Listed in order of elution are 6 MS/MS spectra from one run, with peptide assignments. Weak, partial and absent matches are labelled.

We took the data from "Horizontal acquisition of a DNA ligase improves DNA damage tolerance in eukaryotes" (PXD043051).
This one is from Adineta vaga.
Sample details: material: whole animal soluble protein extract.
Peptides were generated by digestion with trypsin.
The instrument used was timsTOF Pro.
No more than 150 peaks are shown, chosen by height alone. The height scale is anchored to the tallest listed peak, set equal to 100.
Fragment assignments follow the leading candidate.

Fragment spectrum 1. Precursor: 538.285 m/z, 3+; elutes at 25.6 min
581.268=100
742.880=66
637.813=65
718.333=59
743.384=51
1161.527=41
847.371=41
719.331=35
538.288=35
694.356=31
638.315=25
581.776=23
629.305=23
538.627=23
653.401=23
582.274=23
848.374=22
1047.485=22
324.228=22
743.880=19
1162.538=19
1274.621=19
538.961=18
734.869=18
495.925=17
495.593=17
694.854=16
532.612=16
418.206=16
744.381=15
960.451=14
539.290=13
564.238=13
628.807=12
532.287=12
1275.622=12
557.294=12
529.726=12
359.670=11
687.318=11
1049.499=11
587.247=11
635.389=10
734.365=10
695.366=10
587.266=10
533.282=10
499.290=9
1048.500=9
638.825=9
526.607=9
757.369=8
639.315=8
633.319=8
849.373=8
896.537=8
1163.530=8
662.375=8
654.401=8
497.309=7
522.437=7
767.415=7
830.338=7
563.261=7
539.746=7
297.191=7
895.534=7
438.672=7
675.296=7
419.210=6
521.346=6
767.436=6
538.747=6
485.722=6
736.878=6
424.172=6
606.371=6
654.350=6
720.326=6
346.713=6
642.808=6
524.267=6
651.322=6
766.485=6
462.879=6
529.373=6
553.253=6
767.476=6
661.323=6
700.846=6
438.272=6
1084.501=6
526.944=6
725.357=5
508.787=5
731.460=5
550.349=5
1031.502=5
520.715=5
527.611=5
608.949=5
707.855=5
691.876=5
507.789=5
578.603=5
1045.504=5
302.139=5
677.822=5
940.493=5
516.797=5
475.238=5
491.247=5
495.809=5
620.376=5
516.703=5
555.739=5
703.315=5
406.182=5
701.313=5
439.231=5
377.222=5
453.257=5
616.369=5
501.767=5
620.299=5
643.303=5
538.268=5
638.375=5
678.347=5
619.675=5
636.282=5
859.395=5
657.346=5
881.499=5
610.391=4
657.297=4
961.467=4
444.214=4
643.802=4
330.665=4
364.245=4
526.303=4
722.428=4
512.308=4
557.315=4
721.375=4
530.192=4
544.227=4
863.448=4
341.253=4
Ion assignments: none
Potential peptides: unidentified

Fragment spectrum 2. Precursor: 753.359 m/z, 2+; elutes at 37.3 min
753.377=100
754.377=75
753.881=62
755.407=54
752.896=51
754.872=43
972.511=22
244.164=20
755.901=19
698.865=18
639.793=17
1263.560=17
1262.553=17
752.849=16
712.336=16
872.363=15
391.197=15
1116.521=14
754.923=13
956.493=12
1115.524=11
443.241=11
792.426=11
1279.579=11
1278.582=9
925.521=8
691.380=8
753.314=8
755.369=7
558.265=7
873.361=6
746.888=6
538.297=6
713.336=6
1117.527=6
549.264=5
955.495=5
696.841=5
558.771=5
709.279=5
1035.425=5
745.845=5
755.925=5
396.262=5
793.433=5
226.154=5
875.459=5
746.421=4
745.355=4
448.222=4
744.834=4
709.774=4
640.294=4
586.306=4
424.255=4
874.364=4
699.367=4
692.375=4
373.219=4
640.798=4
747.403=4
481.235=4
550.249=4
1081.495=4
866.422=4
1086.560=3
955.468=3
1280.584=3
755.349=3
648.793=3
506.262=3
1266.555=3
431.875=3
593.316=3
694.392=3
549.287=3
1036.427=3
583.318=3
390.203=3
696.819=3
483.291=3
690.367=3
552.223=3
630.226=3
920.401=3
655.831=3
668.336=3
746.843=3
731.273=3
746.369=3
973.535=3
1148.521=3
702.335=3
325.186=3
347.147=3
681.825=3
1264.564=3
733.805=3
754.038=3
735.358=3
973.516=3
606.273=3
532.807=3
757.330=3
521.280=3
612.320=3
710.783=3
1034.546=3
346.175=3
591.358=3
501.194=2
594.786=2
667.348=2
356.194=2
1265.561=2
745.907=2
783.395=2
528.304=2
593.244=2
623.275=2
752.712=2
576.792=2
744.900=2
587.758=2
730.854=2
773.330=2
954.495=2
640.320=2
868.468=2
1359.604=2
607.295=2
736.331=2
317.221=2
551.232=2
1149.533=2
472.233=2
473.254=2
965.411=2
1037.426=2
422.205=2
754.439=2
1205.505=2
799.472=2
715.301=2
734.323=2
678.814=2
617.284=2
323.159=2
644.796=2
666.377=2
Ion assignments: y(2)-H2O 226.154; y(2) 244.164; b(3) 391.197; internal-K[Carbamidomethyl]FD 448.222; y(4) 506.262; y(8)-H2O²⁺ 549.264; b(4) 551.232; y(8)²⁺ 558.265; y(8)²⁺ 13C 558.771; y(9)²⁺ 639.793; y(9)²⁺ 13C 640.294; y(9)²⁺ 13C2 640.798; y(5) 691.380; y(6) 792.426; y(6) 13C 793.433; y(7) 955.495; y(8) 1115.524; y(8) 13C 1116.521; y(8) 13C2 1117.527; b(9) 1262.553; b(9) 13C 1263.560; b(9) 13C2 1264.564; b(9) 13C3 1265.561; y(9) 1278.582; y(9) 13C 1279.579; y(9) 13C2 1280.584; b(10) 1359.604
Potential peptides:
1) NLYC[Carbamidomethyl]YTK[Carbamidomethyl]FDPK, 75%

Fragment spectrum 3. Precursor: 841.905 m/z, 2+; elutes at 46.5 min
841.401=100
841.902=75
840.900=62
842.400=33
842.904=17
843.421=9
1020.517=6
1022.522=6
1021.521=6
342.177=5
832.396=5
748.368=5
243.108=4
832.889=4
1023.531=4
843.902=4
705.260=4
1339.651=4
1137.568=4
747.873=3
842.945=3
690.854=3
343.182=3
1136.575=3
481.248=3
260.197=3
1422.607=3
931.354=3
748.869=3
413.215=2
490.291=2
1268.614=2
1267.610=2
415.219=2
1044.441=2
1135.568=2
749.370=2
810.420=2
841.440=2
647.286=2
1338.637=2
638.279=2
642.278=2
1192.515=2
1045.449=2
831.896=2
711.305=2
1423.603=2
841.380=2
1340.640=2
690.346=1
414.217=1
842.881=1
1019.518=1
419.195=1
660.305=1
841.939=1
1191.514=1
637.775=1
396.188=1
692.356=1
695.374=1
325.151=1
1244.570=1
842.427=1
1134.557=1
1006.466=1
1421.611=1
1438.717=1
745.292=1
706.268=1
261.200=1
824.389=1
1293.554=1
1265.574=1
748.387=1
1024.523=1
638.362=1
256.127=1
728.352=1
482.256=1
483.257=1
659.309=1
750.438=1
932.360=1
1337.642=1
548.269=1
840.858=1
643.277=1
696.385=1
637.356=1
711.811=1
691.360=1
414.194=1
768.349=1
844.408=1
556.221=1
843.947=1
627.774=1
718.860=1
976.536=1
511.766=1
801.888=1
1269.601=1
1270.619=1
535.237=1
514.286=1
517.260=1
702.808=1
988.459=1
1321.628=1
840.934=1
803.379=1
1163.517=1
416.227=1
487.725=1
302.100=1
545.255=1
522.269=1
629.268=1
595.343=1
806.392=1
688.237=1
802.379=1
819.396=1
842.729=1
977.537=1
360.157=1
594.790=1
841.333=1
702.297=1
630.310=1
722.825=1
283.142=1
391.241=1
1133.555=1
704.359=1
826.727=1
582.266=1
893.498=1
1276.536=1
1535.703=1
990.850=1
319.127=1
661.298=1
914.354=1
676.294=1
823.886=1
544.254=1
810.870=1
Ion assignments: y(2) 260.197; y(2) 13C 261.200; b(3) 302.100; y(4) 490.291; y(5) 637.356; b(11)-H2O²⁺ 637.775; b(11)-NH3²⁺ 638.279; y(5) 13C 638.362; b(6)-NH3 688.237; y(11)²⁺ 690.346; b(12)-H2O²⁺ 702.297; b(6) 705.260; b(6) 13C 706.268; b(12)²⁺ 711.305; b(12)²⁺ 13C 711.811; y(12)²⁺ 747.873; y(12)²⁺ 13C 748.368; y(12)²⁺ 13C2 748.869; y(12)²⁺ 13C3 749.370; y(6) 750.438; precursor-H2O²⁺ 831.896; precursor-NH3²⁺ 832.396; precursor²⁺ 840.900; b(8) 931.354; b(8) 13C 932.360; y(8) 976.536; y(8) 13C 977.537; b(9) 1044.441; b(9) 13C 1045.449; a(10) 1163.517; b(10) 1191.514; b(10) 13C 1192.515; b(12) 1421.611; b(12) 13C 1422.607; b(12) 13C2 1423.603
Potential peptides:
1) ADDC[Carbamidomethyl]SRPEIFTELK with an M+2 precursor, 99%
Bond coverage: 7 of 13

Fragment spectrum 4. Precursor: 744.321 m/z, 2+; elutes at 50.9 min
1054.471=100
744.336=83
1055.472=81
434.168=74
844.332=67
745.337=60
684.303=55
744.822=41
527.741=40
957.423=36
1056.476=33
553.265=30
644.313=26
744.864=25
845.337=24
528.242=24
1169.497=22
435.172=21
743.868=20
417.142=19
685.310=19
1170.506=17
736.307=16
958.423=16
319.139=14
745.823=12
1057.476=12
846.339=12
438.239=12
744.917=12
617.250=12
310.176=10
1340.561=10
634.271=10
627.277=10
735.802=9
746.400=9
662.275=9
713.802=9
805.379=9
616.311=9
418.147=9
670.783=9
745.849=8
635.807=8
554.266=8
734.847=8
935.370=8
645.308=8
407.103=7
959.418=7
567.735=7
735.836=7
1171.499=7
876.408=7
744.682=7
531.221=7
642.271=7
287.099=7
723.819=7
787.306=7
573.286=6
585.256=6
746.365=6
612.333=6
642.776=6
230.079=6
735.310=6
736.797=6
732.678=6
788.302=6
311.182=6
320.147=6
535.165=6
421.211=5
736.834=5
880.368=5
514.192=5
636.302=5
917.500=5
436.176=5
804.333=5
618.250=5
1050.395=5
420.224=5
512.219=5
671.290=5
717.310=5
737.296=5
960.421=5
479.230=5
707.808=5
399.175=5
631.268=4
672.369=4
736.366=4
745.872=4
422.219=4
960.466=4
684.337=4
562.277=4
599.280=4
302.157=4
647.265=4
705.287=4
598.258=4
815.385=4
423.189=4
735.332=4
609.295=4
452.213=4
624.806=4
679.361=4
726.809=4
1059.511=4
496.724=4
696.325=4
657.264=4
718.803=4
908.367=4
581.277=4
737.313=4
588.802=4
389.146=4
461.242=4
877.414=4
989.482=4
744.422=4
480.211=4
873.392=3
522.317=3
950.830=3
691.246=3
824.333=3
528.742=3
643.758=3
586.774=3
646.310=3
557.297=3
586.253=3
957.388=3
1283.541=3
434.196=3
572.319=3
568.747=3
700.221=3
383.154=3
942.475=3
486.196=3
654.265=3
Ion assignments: internal-ND 230.079; internal-GND 287.099; y(2) 310.176; b(3) 319.139; internal-C[Carbamidomethyl]MD 407.103; b(4)-NH3 417.142; b(4)-NH3 13C 418.147; y(3)-H2O 420.224; y(3)-NH3 421.211; b(4) 434.168; b(4) 13C 435.172; b(4) 13C2 436.176; y(3) 438.239; b(5)-NH3 514.192; y(8)²⁺ 527.741; y(8)²⁺ 13C 528.242; y(8)²⁺ 13C2 528.742; b(5) 531.221; internal-C[Carbamidomethyl]MDQ 535.165; y(4) 553.265; y(4) 13C 554.266; y(9)²⁺ 585.256; a(6) 616.311; b(6)-NH3 627.277; y(10)²⁺ 642.271; y(10)²⁺ 13C 642.776; b(6) 644.313; y(11)-NH3²⁺ 662.275; y(11)²⁺ 670.783; y(11)²⁺ 13C 671.290; y(5) 684.303; y(5) 13C 685.310; precursor-H2O²⁺ 735.310; precursor-NH3²⁺ 735.802; precursor-NH3²⁺ 13C 736.307; b(7)-NH3 787.306; b(7) 804.333; y(6) 844.332; y(6) 13C 845.337; y(6) 13C2 846.339; b(8) 935.370; y(7) 957.423; y(7) 13C 958.423; b(9) 1050.395; y(8) 1054.471; y(8) 13C 1055.472; y(8) 13C2 1056.476; y(8) 13C3 1057.476; y(9) 1169.497; y(9) 13C 1170.506; y(9) 13C2 1171.499; y(10) 1283.541; y(11) 1340.561
Potential peptides:
1) FGNDPLC[Carbamidomethyl]MDQYK, 75%

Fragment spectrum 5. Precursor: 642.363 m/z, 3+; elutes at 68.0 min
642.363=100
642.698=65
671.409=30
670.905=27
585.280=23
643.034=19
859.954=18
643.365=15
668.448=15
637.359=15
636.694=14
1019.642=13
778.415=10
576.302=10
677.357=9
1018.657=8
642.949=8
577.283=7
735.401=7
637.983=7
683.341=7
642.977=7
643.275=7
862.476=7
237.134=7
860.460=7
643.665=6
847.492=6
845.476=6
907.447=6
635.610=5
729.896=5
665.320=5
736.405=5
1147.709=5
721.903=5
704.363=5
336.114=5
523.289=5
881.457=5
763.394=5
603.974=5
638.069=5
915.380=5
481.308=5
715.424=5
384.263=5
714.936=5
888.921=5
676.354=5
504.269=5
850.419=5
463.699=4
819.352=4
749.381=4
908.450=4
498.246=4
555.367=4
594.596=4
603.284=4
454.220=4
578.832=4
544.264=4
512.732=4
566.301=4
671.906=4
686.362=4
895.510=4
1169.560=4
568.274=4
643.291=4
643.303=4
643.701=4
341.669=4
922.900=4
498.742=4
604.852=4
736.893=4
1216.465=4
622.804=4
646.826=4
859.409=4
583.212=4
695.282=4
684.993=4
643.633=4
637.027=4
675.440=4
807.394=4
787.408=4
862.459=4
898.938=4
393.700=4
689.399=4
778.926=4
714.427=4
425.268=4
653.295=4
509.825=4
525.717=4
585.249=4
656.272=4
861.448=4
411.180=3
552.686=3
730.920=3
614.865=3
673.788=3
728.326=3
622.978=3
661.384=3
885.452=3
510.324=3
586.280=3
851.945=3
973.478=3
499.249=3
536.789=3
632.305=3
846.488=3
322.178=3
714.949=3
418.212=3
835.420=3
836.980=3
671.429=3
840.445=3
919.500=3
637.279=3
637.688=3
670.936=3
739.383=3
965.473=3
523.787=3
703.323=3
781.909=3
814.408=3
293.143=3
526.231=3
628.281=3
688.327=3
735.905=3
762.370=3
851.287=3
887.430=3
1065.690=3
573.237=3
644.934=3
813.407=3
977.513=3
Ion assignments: b(2) 237.134; b(5)²⁺ 293.143; b(6)²⁺ 341.669; b(8)²⁺ 454.220; y(9)²⁺ 481.308; b(4) 498.246; y(10)²⁺ 509.825; y(10)²⁺ 13C 510.324; y(5) 555.367; b(5) 585.280; b(5) 13C 586.280; precursor-NH3³⁺ 636.694; precursor-NH3³⁺ 13C 637.027; precursor³⁺ 642.363; precursor³⁺ 13C 642.698; precursor³⁺ 13C2 643.034; y(6) 668.448; y(13)²⁺ 670.905; y(13)²⁺ 13C 671.409; y(13)²⁺ 13C2 671.906; b(13)-NH3²⁺ 677.357; y(14)²⁺ 714.427; b(14)²⁺ 735.401; b(14)²⁺ 13C 735.905; b(14)²⁺ 13C2 736.405; b(7)-NH3 762.370; b(8) 907.447; b(8) 13C 908.450; y(10) 1018.657
Potential peptides:
1) HVFNSPPQGLT[Dehydrated]PLVPALR, 85%
Bond coverage: 9 of 17

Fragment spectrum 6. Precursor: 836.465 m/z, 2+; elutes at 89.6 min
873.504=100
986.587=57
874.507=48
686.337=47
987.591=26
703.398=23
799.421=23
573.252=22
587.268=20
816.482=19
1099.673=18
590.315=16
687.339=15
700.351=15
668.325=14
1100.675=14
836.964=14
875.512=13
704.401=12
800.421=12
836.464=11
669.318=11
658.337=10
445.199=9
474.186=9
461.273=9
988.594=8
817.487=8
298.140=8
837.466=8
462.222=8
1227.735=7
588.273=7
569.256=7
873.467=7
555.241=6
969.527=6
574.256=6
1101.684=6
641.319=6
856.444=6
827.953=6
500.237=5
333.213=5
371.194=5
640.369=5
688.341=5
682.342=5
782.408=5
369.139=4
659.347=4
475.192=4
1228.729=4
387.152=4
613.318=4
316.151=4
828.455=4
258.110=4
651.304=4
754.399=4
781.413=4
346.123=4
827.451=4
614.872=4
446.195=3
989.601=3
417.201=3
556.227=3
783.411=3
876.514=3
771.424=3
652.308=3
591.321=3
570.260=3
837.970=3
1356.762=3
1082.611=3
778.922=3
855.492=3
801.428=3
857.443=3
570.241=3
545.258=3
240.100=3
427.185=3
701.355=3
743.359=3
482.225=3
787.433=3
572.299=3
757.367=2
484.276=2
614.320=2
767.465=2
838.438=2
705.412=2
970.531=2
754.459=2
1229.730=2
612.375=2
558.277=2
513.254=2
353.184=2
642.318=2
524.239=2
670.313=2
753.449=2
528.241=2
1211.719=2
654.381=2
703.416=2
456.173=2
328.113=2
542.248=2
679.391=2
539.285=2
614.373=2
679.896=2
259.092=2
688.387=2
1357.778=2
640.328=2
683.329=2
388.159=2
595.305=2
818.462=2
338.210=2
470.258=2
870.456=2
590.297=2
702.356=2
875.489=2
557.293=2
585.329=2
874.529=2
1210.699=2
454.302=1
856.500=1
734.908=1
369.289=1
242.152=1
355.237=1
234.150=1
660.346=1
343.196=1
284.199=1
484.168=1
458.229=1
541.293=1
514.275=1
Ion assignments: none
Potential peptides: not identified